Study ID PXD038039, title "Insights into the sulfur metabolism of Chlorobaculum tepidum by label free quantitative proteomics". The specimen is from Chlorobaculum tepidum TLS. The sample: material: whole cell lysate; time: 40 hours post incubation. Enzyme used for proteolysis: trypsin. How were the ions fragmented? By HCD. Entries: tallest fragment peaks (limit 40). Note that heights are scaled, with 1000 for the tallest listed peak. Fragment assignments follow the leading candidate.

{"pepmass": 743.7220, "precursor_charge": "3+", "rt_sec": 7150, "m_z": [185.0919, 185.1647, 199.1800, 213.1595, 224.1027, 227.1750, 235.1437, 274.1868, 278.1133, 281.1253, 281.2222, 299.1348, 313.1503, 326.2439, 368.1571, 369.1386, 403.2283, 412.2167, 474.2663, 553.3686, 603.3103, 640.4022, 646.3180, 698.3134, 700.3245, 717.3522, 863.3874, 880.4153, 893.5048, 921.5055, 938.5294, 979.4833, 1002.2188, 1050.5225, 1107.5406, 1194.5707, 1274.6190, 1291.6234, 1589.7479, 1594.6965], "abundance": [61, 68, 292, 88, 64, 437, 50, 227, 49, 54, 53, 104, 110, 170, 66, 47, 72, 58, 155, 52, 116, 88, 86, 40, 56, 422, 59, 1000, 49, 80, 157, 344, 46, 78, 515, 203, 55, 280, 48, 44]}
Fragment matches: 274.1868 (y2); 403.2283 (y3); 474.2663 (y4); 603.3103 (y5); 717.3522 (y6); 880.4153 (y7); 979.4833 (y8); 1050.5225 (y9); 1107.5406 (y10); 1194.5707 (y11); 1291.6234 (y12); 646.3180 (y12^2); 1589.7479 (y15); 227.1750 (b2); 326.2439 (b3); 553.3686 (b5); 640.4022 (b6); 938.5294 (b9); 700.3245 (y6-NH3); 863.3874 (y7-NH3); 921.5055 (b9-NH3); 199.1800 (a2); 185.0919 (internal-SP); 185.1647 (internal-LV-CO); 213.1595 (internal-LV); 278.1133 (internal-YN); 281.1253 (internal-NSP-H2O); 299.1348 (internal-NSP); 313.1503 (internal-PSGA); 412.2167 (internal-LNSP)
Proposed peptides:
* ILVLNSPSNPSGAVYNEAEVR (99%)
Modified residues: none
Formula: C97H157N27O33
Calculated monoisotopic mass: 2228.1437 Da
Intensity explained: 91%
Source protein: Aspartate/prephenate aminotransferase (CT0966, Q8KDS8)
Location: 173-193
Protein's organism: Chlorobaculum tepidum